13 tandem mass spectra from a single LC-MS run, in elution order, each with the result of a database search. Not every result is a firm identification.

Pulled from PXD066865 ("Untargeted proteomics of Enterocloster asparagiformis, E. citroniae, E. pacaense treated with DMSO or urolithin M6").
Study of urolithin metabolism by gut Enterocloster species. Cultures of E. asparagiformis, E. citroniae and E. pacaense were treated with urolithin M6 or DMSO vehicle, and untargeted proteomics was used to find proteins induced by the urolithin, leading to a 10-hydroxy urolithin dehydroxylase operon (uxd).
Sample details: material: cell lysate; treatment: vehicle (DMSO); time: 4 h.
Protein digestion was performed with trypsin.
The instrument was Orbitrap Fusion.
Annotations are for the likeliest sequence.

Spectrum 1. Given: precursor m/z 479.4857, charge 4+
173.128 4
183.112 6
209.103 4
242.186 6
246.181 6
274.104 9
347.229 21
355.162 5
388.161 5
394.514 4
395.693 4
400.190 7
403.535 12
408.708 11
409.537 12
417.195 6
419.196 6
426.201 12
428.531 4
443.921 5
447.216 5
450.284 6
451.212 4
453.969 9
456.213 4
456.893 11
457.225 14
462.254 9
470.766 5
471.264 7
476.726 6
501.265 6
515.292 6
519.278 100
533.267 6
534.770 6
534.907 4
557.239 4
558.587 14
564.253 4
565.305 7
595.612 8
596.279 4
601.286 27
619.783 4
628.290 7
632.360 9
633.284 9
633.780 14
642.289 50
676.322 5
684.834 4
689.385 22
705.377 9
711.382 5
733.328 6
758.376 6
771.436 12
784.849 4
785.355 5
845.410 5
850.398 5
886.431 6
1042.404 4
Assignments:
209.103 int AH
242.186 b2
246.181 y2
274.104 int GDT
347.229 y3
417.195 y8-NH3 2+
428.531 b11 3+
450.284 b4
451.212 y16 4+
462.254 y4
501.265 y5-H2O
519.278 y5
533.267 b9 2+
534.907 y14 3+
558.587 y15 3+
565.305 b5
601.286 y16 3+
632.360 y6
633.284 b11-H2O 2+
633.780 b11-NH3 2+
642.289 b11 2+
689.385 y7
733.328 y13 2+
784.849 b14 2+
785.355 b14 2+ isotope
850.398 y8
Sequences that fit:
1) LKAHDEKNEC[+58.0055]GIGDTVK 90%
Observed mass: 1913.914 Da
Probably mixed in: ISNESPVGR (2+), giving y5 515.292, b6 628.290, y7 758.376, y8 845.410

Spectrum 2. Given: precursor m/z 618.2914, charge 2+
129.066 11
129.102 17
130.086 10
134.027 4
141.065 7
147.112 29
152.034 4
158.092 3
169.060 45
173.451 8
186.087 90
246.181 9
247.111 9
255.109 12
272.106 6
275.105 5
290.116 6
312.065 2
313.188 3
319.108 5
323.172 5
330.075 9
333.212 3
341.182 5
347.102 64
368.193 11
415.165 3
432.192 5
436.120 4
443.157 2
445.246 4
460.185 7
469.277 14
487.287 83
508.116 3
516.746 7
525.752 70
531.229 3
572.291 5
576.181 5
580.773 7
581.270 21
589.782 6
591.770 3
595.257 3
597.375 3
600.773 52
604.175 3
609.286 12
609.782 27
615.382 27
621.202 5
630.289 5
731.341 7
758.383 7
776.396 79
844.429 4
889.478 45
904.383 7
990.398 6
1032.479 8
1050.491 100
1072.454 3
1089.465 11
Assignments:
129.102 y1-H2O
130.086 y1-NH3
147.112 y1
158.092 a2
169.060 b2-NH3
186.087 b2
246.181 y2
247.111 int C[+58.0055]L-CO
275.105 int C[+58.0055]L
290.116 int C[+58.0055]K
319.108 a3
330.075 b3-NH3
333.212 y3
341.182 int PGSV
347.102 b3
415.165 b7-NH3 2+
432.192 a4
436.120 int C[+58.0055]LC[+58.0055]
443.157 b4-NH3
445.246 y8 2+
460.185 b4
469.277 y5-H2O
487.287 y5
516.746 y9-H2O 2+
525.752 y9 2+
580.773 y10-H2O 2+
581.270 y10-NH3 2+
589.782 y10 2+
597.375 y6-H2O
604.175 b5-NH3
609.286 precursor-H2O 2+
609.782 precursor-NH3 2+
615.382 y6
621.202 b5
758.383 y7-H2O
776.396 y7
889.478 y8
990.398 b9
1032.479 y9-H2O
1050.491 y9
1072.454 b10-NH3
1089.465 b10
Sequences that fit:
1) GQC[+58.0055]LC[+58.0055]KPGSVK 90%
Observed mass: 1234.568 Da

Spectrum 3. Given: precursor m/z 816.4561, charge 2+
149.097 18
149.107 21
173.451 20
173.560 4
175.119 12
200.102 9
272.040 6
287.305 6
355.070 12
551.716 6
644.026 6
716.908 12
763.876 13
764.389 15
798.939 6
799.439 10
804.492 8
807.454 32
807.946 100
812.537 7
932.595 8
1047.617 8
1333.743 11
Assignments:
175.119 y1
200.102 b2
716.908 y13 2+
804.492 y7
807.454 precursor-H2O 2+
807.946 precursor-NH3 2+
932.595 y8
1047.617 y9
1333.743 y12
Sequences that fit:
1) QAVTNADKTISSIKR 90%
Matched intensity: 57% | Observed mass: 1630.898 Da

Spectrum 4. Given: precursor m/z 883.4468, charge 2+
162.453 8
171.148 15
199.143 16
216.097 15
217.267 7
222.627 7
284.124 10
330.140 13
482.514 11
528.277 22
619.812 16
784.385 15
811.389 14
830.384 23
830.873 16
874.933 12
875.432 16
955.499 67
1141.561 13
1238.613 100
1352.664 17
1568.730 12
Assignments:
171.148 a2
199.143 b2
216.097 int SQ
284.124 int PGE
330.140 int SQN
528.277 b5
619.812 y11 2+
784.385 y14 2+
811.389 b8
874.933 precursor-NH3 2+
875.432 precursor-NH3 2+ isotope
955.499 y8
1141.561 y10
1238.613 y11
1352.664 y12
Sequences that fit:
1) VVSQNPGEPEFHQAVK 90%
Matched intensity: 81% | Observed mass: 1764.879 Da

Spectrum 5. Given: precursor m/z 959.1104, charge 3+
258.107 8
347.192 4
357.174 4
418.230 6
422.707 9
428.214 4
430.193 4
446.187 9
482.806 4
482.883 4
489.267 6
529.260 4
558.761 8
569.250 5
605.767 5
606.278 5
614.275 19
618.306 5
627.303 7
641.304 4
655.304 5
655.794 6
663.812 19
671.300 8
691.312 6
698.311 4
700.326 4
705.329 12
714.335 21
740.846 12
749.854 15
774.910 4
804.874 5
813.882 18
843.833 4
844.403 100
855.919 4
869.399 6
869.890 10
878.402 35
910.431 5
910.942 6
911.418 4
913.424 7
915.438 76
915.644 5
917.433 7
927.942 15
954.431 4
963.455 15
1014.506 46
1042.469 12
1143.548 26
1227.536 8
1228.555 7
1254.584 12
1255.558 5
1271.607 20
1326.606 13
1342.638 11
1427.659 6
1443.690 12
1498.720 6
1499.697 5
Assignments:
258.107 int QE
347.192 y3
357.174 int QEV
418.230 y4
422.707 y8 2+
428.214 int LEGQ
430.193 int TAQE
489.267 y5
569.250 int PEEAAA
618.306 y6
627.303 y12-H2O 2+
844.403 y8
915.438 y9
1014.506 y10
1143.548 y11
1254.584 y12-NH3
1271.607 y12
1342.638 y13
1443.690 y14
Sequences that fit:
1) [+42.0106]-SEEM[+15.9949]NKELEGQVTAQEVAPEEAAAEK 75%
2) SEEM[+15.9949]NK[+42.0106]ELEGQVTAQEVAPEEAAAEK 15%
Same sequence; the site is what is uncertain.
Observed mass: 2874.309 Da

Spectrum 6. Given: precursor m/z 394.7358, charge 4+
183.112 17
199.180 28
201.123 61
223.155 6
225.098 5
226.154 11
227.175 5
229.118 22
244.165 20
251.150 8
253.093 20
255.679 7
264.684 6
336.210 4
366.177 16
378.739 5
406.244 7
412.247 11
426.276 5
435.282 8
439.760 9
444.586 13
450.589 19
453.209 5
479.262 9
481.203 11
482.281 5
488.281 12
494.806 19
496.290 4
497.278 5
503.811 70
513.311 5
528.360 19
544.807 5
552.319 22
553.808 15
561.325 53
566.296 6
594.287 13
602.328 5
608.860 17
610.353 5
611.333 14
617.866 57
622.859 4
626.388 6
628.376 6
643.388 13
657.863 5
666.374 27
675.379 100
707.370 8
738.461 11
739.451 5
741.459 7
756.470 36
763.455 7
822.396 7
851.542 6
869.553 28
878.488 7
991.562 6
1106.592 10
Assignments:
199.180 a2
201.123 int LD-CO
223.155 int HL-CO
225.098 int DH-CO
226.154 y2-H2O
227.175 b2
229.118 int LD
244.165 y2
251.150 int HL
253.093 int DH
264.684 y4 2+
336.210 y8 3+
366.177 int LDH
378.739 y6 2+
412.247 y10 3+
426.276 y7-H2O 2+
435.282 y7 2+
450.589 y11 3+
479.262 int LDHL
481.203 int DLDH
488.281 y12 3+
494.806 y8-H2O 2+
503.811 y8 2+
513.311 int LDRK
528.360 y4
552.319 y9-H2O 2+
561.325 y9 2+
608.860 y10-H2O 2+
617.866 y10 2+
643.388 y5
666.374 y11-H2O 2+
675.379 y11 2+
707.370 b6
738.461 y6-H2O
739.451 y6-NH3
756.470 y6
851.542 y7-H2O
869.553 y7
Sequences that fit:
1) ILDLDHLLDRKPK 99%
Matched intensity: 80% | Observed mass: 1574.914 Da

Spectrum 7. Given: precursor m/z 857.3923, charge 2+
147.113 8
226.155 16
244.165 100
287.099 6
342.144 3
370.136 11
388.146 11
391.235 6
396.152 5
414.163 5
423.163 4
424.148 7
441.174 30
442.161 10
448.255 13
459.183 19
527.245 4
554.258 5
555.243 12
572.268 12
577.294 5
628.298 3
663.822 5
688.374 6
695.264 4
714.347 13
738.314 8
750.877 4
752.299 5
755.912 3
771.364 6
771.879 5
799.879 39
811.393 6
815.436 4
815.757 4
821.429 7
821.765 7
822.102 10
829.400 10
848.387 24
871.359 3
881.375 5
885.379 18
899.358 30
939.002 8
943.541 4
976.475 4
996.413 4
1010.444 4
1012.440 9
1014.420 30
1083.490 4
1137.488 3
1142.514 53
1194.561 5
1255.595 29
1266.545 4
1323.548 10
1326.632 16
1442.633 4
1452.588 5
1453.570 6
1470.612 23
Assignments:
147.113 y1
226.155 y2-H2O
244.165 y2
287.099 b3
370.136 b4-H2O
388.146 b4
391.235 y3
441.174 b5-H2O
442.161 b5-NH3
448.255 y4
459.183 b5
554.258 b6-H2O
555.243 b6-NH3
572.268 b6
577.294 y5
628.298 y10 2+
663.822 y11 2+
714.347 y12 2+
738.314 y6
771.364 y13 2+
799.879 y14 2+
811.393 b8-H2O
829.400 b8
848.387 precursor-H2O 2+
885.379 y7
976.475 b9
996.413 y8-H2O
1014.420 y8
1137.488 b10
1142.514 y9
1255.595 y10
1266.545 b11
1323.548 b12
1326.632 y11
1442.633 a13
1452.588 b13-H2O
1470.612 b13
Sequences that fit:
1) DGNTAIKEFC[+58.0055]EGFPK 90%
Observed mass: 1712.770 Da

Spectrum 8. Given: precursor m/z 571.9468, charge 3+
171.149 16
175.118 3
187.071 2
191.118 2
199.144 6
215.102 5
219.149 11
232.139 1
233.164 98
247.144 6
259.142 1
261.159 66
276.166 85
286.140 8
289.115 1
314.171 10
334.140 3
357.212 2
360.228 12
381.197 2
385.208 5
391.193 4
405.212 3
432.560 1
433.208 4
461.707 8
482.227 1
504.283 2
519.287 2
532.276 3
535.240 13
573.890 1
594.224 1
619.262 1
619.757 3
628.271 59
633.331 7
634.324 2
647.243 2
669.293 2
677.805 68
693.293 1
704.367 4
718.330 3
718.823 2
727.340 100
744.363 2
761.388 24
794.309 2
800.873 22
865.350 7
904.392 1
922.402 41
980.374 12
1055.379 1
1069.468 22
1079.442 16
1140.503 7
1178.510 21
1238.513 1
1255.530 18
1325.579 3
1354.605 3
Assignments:
171.149 int VV-CO
175.118 y1
187.071 int DA
199.144 int VV
215.102 int VD
219.149 int FV-CO
233.164 a2
247.144 int FV
259.142 y2-NH3
261.159 b2
276.166 y2
286.140 int VDA
314.171 int VVD
334.140 int DAF
360.228 b3
381.197 y7 2+
385.208 int VVDA
391.193 y3
433.208 int VDAF
461.707 y8 2+
519.287 y4
535.240 y9 2+
619.262 y11-H2O 2+
619.757 y11-NH3 2+
628.271 y11 2+
633.331 y5
669.293 y12-NH3 2+
677.805 y12 2+
704.367 y6
718.330 y13-H2O 2+
718.823 y13-NH3 2+
727.340 y13 2+
744.363 y7-NH3
761.388 y7
800.873 y14 2+
904.392 y8-H2O
922.402 y8
1069.468 y9
1140.503 y10
1178.510 b11-NH3
1238.513 y11-NH3
1255.530 y11
1354.605 y12
Sequences that fit:
1) LFVVDAFC[+58.0055]GANKDTR 90%
Observed mass: 1712.819 Da

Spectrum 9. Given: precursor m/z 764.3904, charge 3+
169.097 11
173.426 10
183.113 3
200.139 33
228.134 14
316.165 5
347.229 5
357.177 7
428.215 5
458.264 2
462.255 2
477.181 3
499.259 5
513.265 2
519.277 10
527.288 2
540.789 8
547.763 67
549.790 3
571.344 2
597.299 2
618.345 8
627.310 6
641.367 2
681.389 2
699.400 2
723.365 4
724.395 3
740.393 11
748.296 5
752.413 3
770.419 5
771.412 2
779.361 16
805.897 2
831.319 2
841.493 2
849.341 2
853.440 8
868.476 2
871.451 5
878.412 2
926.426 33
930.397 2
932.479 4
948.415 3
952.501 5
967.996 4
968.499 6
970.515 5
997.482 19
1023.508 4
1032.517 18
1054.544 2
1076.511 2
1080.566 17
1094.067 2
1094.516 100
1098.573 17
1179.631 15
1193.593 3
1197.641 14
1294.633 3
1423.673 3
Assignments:
169.097 int PA
200.139 a2
228.134 b2
316.165 int PAF
347.229 y3
357.177 b3
428.215 b4
458.264 int KETV
462.255 y4
477.181 int PAFC[+58.0055]
519.277 y5
540.789 b10-H2O 2+
547.763 y10 2+
549.790 b10 2+
597.299 y11 2+
618.345 y6
627.310 b6
723.365 b7-NH3
740.393 b7
779.361 y7
926.426 y8
932.479 y17 2+
967.996 y18 2+
968.499 y18 2+ isotope
1032.517 y19 2+
1076.511 y10-H2O
1080.566 b10-H2O
1094.516 y10
1098.573 b10
1179.631 b11-H2O
1193.593 y11
1197.641 b11
1294.633 y12
1423.673 y13
Sequences that fit:
1) NIEAAQLKETVPAFC[+58.0055]VGDTVK 90%
Observed mass: 2290.149 Da

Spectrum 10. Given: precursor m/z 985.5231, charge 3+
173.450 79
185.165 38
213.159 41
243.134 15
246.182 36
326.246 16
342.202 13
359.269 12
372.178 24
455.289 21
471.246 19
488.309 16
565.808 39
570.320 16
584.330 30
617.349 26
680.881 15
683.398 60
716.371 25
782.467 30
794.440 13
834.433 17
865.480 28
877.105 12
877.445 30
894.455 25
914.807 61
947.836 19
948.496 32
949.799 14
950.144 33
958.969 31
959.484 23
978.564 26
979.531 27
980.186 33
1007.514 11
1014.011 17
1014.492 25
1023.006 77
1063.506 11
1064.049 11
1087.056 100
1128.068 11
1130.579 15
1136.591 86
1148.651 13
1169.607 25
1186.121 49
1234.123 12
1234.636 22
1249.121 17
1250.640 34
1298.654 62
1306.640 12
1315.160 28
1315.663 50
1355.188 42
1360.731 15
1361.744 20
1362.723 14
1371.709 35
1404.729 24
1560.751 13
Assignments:
185.165 a2
213.159 b2
243.134 int LE
246.182 y2
326.246 b3
342.202 int VLE
359.269 y3
372.178 int LEE
455.289 b4
471.246 int VLEE
488.309 y4
565.808 y9 2+
584.330 b5
617.349 y5
683.398 b6
716.371 y12 2+
782.467 b7
894.455 y15 2+
914.807 y23 3+
947.836 y24 3+
958.969 y16 2+
979.531 precursor-H2O 3+
1014.011 y17-H2O 2+
1014.492 y17-NH3 2+
1023.006 y17 2+
1087.056 y18 2+
1128.068 y19-NH3 2+
1136.591 y19 2+
1169.607 b20 2+
1186.121 y20 2+
1234.123 b21 2+
1250.640 y21 2+
1298.654 b22 2+
1306.640 y22-NH3 2+
1315.160 y22 2+
1315.663 y22 2+ isotope
1355.188 b23 2+
1362.723 y23-H2O 2+
1371.709 y23 2+
1404.729 b24 2+
1560.751 y13
Sequences that fit:
1) LVLEEVVKQENIEVSDERLDEEIVK 99%
Matched intensity: 73% | Observed mass: 2953.547 Da

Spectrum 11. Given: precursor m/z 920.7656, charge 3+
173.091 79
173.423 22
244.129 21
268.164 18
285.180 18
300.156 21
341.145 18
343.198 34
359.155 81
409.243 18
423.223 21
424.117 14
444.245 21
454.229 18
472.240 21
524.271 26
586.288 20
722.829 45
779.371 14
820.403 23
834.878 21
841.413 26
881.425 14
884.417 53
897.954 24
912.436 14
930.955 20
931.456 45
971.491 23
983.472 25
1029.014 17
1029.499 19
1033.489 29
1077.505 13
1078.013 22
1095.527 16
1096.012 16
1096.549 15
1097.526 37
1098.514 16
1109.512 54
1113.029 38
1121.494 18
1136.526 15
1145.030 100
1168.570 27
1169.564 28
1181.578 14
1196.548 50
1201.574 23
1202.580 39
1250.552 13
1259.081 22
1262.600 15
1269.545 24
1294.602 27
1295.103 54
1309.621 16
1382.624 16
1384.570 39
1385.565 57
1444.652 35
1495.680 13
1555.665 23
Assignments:
173.091 b2
244.129 b3
300.156 int ADI
341.145 b4-H2O
359.155 b4
409.243 y3
424.117 int C[+58.0055]DF
444.245 a5
454.229 b5-H2O
472.240 b5
524.271 y4
841.413 y15 2+
884.417 y7
897.954 y16 2+
971.491 y17 2+
1077.505 y19-CH4SO 2+
1078.013 y19-CH4SO 2+ isotope
1097.526 y9
1109.512 y19 2+
1113.029 y20-CH4SO 2+
1136.526 y20-NH3 2+
1145.030 y20 2+
1168.570 y10
1169.564 y21-CH4SO 2+
1201.574 y21 2+
1259.081 y22 2+
1262.600 y23-CH4SO 2+
1294.602 y23 2+
1295.103 y23 2+ isotope
Sequences that fit:
1) TAADIAC[+58.0055]DFLNGKDVANVNM[+15.9949]VDYVK 90%
Observed mass: 2759.275 Da
Probably mixed in: ATIGIDGDNYSFYFEK (2+), giving b4 343.198, y3 423.223, y4 586.288, y10 1269.545, y11 1384.570

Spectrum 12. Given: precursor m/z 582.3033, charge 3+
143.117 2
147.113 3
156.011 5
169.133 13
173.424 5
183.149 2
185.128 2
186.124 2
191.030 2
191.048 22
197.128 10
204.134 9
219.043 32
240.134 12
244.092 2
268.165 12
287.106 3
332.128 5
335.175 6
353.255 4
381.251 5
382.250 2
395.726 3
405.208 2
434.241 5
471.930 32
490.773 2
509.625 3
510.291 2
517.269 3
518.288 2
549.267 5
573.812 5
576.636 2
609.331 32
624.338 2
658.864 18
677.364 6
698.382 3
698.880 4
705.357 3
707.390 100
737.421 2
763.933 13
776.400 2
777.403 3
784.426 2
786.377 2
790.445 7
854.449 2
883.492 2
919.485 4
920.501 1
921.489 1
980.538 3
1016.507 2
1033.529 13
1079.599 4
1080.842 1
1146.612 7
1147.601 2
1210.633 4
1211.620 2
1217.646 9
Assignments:
147.113 y1
169.133 int PV-CO
185.128 int AL
186.124 y2-H2O
191.048 a2
197.128 int PV
204.134 y2
219.043 b2
244.092 int NE
268.165 int PVA
332.128 b3
335.175 y3
381.251 int LPVA
395.726 y7 2+
434.241 y4
471.930 y13 3+
509.625 y14 3+
517.269 y9 2+
549.267 y5
573.812 y10 2+
609.331 y11 2+
624.338 int PVALNE
658.864 y12 2+
677.364 y6
698.382 y13-H2O 2+
698.880 y13-NH3 2+
707.390 y13 2+
763.933 y14 2+
790.445 y7
919.485 y8
1016.507 y9-NH3
1033.529 y9
1146.612 y10
1217.646 y11
Sequences that fit:
1) GC[+58.0055]LPVALNELKDVMGK 90%
Observed mass: 1743.888 Da

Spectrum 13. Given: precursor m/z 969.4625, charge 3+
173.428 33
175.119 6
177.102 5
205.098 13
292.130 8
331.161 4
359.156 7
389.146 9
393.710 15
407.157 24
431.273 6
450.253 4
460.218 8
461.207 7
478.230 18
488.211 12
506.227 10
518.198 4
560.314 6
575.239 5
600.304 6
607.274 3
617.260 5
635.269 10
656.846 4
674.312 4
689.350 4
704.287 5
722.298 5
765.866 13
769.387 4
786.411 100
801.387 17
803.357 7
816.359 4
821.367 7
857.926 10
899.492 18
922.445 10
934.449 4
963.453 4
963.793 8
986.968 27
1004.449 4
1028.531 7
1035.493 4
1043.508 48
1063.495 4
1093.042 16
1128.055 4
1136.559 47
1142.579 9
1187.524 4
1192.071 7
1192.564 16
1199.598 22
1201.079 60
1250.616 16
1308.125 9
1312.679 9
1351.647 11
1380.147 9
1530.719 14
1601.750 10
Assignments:
175.119 y1
177.102 a2
205.098 b2
292.130 b3
359.156 int GSDV
389.146 b4-H2O
393.710 y6 2+
407.157 b4
431.273 y3
450.253 y7 2+
478.230 a5
488.211 b5-H2O
506.227 b5
560.314 y4
600.304 y10 2+
607.274 a6
617.260 b6-H2O
635.269 b6
656.846 y11 2+
689.350 y5
704.287 b7-H2O
722.298 b7
765.866 y13 2+
769.387 y6-NH3
786.411 y6
801.387 y14 2+
803.357 b8-H2O
821.367 b8
857.926 y15 2+
899.492 y7
922.445 y16 2+
934.449 b9
963.453 precursor-H2O 3+
963.793 precursor-NH3 3+
986.968 y17 2+
1028.531 y8
1035.493 a10
1043.508 y18 2+
1063.495 b10
1093.042 y19 2+
1128.055 y20-NH3 2+
1136.559 y20 2+
1142.579 y9
1192.071 y21-H2O 2+
1192.564 y21-NH3 2+
1199.598 y10
1201.079 y21 2+
1250.616 y22 2+
1308.125 y23 2+
1312.679 y11
1351.647 y24 2+
1380.147 y25 2+
1530.719 y13
1601.750 y14
Sequences that fit:
1) FGSDVESVLEEIAGC[+58.0055]LGNEIPEEQKR 90%
Observed mass: 2905.366 Da